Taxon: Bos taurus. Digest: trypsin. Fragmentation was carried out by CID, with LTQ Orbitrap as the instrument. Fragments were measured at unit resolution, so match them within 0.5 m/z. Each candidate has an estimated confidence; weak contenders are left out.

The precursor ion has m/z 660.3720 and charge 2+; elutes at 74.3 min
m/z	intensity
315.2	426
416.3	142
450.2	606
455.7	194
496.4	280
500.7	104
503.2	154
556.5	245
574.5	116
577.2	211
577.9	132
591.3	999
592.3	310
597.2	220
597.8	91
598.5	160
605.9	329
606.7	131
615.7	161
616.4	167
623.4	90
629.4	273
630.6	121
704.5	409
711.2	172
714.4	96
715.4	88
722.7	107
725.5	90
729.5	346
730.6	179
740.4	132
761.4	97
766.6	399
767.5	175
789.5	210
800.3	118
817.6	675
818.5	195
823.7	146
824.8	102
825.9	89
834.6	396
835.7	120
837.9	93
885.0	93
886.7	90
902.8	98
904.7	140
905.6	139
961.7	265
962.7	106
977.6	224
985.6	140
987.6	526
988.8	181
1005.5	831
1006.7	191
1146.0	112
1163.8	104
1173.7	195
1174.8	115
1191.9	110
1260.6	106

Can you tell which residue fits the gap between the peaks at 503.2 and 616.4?
Peak-to-peak difference 113.2; matches leucine or isoleucine (L/I), residue mass 113.1.

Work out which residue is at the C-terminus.
K, lysine.

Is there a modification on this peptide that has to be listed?
No reportable modification.

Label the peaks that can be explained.
591.3 is b5; 1005.5 is b9; 817.6 is b7; 987.6 is b9-H2O; 315.2 is y3; 704.5 is b6; 729.5 is y7; 592.3 is b5 isotope; 818.5 is b7 isotope; 1173.7 is b11; 1006.7 is b9 isotope; 988.8 is b9-H2O isotope; 730.6 is y7 isotope; 616.4 is y6; 503.2 is y5; 416.3 is y4; 904.7 is b8; 1174.8 is b11 isotope; 1163.8 is y11

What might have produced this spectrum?
RVYGDIISTPAK
Est. probability: 0.99

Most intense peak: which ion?
m/z 591.3 is b5: the first 5 residues (RVYGD), charge 1+.

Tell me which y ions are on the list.
y3, y4, y5, y6, y7 and y11.

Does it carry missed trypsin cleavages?
1 skipped, after R1.

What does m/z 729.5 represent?
The signal at m/z 729.5 is annotated y7: the last 7 residues (IISTPAK), charge 1+.